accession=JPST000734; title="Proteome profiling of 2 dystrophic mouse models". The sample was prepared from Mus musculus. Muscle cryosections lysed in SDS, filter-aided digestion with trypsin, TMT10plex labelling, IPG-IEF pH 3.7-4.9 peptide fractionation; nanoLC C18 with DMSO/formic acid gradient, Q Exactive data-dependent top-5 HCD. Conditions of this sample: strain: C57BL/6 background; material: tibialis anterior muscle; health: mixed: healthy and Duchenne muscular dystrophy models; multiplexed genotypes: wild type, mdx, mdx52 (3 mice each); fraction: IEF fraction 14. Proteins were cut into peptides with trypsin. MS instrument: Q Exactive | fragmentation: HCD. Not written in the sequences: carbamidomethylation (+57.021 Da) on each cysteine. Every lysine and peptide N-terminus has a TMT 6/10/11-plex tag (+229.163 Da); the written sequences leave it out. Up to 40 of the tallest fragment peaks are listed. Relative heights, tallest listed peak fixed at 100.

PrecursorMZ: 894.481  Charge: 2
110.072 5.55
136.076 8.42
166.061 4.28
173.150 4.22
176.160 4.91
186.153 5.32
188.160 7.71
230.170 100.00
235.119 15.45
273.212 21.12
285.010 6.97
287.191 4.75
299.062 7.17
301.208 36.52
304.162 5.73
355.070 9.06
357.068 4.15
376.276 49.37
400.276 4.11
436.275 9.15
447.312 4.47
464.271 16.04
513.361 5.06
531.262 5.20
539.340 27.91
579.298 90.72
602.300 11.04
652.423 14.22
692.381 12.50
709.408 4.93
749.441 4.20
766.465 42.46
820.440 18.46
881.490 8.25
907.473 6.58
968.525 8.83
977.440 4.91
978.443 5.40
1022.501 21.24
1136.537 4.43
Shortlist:
1. AYDLQSDNLYK	99%
Modified residues: only the fixed ones | Elemental formula: C75[13C]8H128N16[15N]2O25 | Bonds covered: 10 of 10 | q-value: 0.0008 | Measured neutral mass: 1786.947 Da
Ions assigned:
immonium Y	136.08
whole tag	230.17
a1	273.21
b1	301.21
y1	376.28
a2	436.28
b2	464.27
y2	539.34
b3	579.30
y3	652.42
b4	692.38
y4-NH3	749.44
y4	766.47
b5	820.44
y5	881.49
b6	907.47
y6	968.53
b7	1022.50
b8	1136.54